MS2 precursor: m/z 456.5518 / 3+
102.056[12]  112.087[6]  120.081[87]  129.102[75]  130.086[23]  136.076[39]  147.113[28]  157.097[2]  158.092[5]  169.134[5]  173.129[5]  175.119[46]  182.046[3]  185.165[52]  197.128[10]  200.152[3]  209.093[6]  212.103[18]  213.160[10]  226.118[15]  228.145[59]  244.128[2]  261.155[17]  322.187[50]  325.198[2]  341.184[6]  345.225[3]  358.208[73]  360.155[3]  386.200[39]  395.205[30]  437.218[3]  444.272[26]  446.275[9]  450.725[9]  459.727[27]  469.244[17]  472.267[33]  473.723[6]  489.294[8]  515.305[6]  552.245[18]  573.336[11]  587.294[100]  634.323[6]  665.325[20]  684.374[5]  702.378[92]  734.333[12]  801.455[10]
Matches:
1) RAPFDM[+15.9949]FEPNK (secure, 99%)
Mods: oxidation on M6
Elemental formula: C61H90N16O18S
Precursor error: -0.3 ppm
Explained intensity: 53%
Bonds covered: 9 of 10
Protein: Heat shock protein 83-1 (LMXM_32_0312, E9B3L2)
Taxon: Leishmania mexicana
Order not fixed by the main ion series: R1-A2
Matched peaks:
102.056[12] [Imm-E]  112.087[6] [Imm-R-NH3]  120.081[87] [Imm-F]  129.102[75] [y1-H2O]  130.086[23] [y1-NH3]  136.076[39] [none]  147.113[28] [y1]  157.097[2] [none]  158.092[5] [none]  169.134[5] [none]  173.129[5] [none]  175.119[46] [none]  182.046[3] [none]  185.165[52] [none]  197.128[10] [none]  200.152[3] [a2]  209.093[6] [none]  212.103[18] [internal PN]  213.160[10] [none]  226.118[15] [none]  228.145[59] [b2]  244.128[2] [y4++]  261.155[17] [y2]  322.187[50] [none]  325.198[2] [b3]  341.184[6] [y3-NH3]  345.225[3] [none]  358.208[73] [y3]  360.155[3] [internal PFD]  386.200[39] [none]  395.205[30] [none]  437.218[3] [none]  444.272[26] [a4]  446.275[9] [none]  450.725[9] [none]  459.727[27] [none]  469.244[17] [y4-H2O]  472.267[33] [b4]  473.723[6] [none]  489.294[8] [none]  515.305[6] [none]  552.245[18] [none]  573.336[11] [none]  587.294[100] [b5]  634.323[6] [y5]  665.325[20] [none]  684.374[5] [none]  702.378[92] [none]  734.333[12] [b6]  801.455[10] [none]

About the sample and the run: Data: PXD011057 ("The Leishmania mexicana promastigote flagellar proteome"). Species of origin: Leishmania mexicana MHOM/GT/2001/U1103. The proteins had been digested by trypsin. Acquisition was done on Q Exactive.